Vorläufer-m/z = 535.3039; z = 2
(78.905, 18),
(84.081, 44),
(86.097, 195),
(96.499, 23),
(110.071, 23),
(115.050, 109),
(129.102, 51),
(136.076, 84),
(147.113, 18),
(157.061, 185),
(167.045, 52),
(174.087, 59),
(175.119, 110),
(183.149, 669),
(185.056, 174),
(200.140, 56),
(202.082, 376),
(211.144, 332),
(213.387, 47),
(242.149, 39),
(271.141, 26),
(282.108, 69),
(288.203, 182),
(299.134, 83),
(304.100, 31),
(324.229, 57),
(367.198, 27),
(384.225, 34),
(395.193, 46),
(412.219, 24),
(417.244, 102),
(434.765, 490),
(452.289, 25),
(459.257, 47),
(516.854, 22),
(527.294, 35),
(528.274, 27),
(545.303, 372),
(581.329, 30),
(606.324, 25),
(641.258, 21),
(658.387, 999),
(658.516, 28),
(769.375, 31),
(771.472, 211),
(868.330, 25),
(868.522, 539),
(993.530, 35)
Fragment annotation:
  658.387 y5
  183.149 PI-CO internal
  868.522 y7
  434.765 y7++
  202.082 b2
  545.303 y4
  211.144 PI internal
  771.472 y6
  86.097 imm(L/I)
  288.203 y2
  185.056 b2-NH3
  175.119 y1
  417.244 y3
  299.134 b3
  282.108 b3-NH3
  174.087 a2
  324.229 PIL internal
  395.193 b4-NH3
  242.149 LQ internal
  527.294 y4-H2O
  384.225 a4
  581.329 PILQE internal
  528.274 y4-NH3
  271.141 a3
  452.289 PILQ internal
  412.219 b4
Proposed peptides: {"SNPILQEIR": "99%"}
PTMs: none | Calculated monoisotopic mass: 1068.5928 Da | Explained intensity: 84% | Cleavages seen: 7 of 8 | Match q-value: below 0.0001

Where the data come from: The material is from Maribacter sp. MAR_2009_72. Recorded for this sample: strain: MAR_2009_72 (DSM 29384); material: cells; medium: HaHa_100V with 0.3 g/L casamino acids; treatment: galactose; dose: 2 g/L; time: harvest at OD600 0.25. Peptides were generated by digestion with trypsin. Which instrument and fragmentation? Q Exactive HF and HCD.